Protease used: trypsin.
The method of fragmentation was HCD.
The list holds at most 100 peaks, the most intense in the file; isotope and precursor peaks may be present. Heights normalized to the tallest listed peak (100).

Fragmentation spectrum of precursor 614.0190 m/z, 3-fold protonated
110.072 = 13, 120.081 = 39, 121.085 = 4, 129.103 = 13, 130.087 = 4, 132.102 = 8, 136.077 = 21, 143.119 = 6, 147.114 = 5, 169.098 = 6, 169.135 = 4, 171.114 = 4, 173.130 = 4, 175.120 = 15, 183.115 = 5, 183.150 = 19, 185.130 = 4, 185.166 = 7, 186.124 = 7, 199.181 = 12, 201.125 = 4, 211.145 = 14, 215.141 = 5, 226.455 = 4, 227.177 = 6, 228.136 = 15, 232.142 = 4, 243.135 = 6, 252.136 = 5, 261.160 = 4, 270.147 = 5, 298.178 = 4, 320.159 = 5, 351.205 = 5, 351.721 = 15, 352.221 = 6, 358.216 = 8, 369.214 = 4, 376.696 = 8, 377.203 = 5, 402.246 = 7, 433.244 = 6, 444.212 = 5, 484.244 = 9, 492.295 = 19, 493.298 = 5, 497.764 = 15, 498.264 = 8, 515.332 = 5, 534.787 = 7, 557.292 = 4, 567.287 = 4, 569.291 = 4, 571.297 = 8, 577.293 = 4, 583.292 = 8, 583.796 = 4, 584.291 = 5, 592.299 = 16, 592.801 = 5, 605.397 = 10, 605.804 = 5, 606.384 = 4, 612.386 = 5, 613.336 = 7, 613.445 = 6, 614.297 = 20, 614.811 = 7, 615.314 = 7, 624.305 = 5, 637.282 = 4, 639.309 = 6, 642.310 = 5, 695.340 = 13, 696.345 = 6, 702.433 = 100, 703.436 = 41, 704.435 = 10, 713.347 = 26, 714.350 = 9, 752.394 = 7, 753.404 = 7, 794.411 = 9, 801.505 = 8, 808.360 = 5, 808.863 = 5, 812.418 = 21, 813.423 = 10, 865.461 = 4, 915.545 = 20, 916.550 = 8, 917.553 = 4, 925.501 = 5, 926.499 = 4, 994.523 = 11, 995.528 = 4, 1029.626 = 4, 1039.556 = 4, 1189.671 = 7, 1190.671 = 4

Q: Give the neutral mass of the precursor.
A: The neutral mass is 1839.035 Da, from (m/z − 1.00728) × 3.

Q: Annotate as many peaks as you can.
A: 175.120 (y1 +R); 232.142 (y2 +G); 492.295 (y4 +FI); 702.433 (y6 +PL); 351.721 (y6^2); 801.505 (y7 +V); 915.545 (y8 +N); 169.098 (b2 +PA); 270.147 (b3 +T); 369.214 (b4 +V); 484.244 (b5 +D); 642.310 (b7 +TG); 713.347 (b8 +A); 812.418 (b9 +V); 925.501 (b10 +I); 1039.556 (b11 +N); 252.136 (b3-H2O); 351.205 (b4-H2O); 567.287 (b6-H2O); 624.305 (b7-H2O); 695.340 (b8-H2O); 794.411 (b9-H2O); 143.119 (int. AV-CO); 171.114 (int. AV); 173.130 (int. TV-CO); 183.115 (int. TV-H2O); 183.150 (int. PL-CO); 201.125 (int. TV); 211.145 (int. PL); 228.136 (int. IN); 261.160 (int. LF); 358.216 (int. PLF); 120.081 (imm. F); 121.085 (imm. F 13C); 352.221 (y6^2 13C); 493.298 (y4 13C); 696.345 (b8-H2O 13C); 703.436 (y6 13C); 704.435 (y6 13C2); 714.350 (b8 13C); 813.423 (b9 13C); 916.550 (y8 13C); 917.553 (y8 13C2); 926.499 (b10 13C)

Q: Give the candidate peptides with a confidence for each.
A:
1) PATVDTGAVINVPLFIGR: good, 90%

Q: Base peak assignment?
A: The signal at m/z 702.433 is annotated y6: the last 6 residues (PLFIGR), charge 1+.

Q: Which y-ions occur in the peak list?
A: y1, y2, y4, y6, y7 and y8.

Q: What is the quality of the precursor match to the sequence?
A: The theoretical value, m/z 614.0158, yields a relative error of +5.3 ppm.